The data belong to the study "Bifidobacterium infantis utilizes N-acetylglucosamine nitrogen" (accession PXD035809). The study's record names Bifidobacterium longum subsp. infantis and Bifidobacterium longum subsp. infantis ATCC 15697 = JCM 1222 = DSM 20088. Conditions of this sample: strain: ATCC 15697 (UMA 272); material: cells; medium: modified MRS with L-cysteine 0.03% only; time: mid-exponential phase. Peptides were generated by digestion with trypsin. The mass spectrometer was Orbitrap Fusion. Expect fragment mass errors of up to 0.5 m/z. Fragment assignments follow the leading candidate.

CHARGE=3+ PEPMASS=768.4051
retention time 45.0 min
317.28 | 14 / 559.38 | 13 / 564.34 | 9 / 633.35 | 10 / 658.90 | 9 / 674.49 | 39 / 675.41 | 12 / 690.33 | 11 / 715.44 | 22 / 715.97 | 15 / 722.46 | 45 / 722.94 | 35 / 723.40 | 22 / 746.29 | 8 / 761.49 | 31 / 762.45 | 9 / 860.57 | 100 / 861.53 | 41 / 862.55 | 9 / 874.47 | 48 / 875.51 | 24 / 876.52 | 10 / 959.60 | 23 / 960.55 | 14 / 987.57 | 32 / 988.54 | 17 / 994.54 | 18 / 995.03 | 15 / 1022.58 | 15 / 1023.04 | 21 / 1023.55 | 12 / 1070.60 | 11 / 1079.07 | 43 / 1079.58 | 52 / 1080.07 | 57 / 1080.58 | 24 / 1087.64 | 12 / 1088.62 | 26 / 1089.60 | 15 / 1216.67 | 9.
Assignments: 317.28 y3; 559.38 y5; 564.34 b11-H2O 2+; 658.90 y13 2+; 674.49 y6; 675.41 y6 13C; 690.33 b6; 715.44 y14 2+; 722.46 b14 2+; 761.49 y7; 762.45 y7 13C; 860.57 y8; 861.53 y8 13C; 874.47 b8; 875.51 b8 13C; 959.60 y9; 960.55 y9 13C; 987.57 b9; 988.54 b9 13C; 1022.58 b20 2+; 1070.60 b10-H2O or y10-NH3; 1079.07 b21 2+; 1087.64 y10; 1088.62 b10; 1089.60 b10 13C; 1216.67 b12
Sequence: AMLQDMAILTGAQVVSDELGLK (99%)
Formula: C99H171N25O33S2
Calculated monoisotopic mass: 2302.1913 Da
Error: +1.0 ppm
Order not shown by the fragments: A1-M6, A7-I8, G11-A12, E18-L19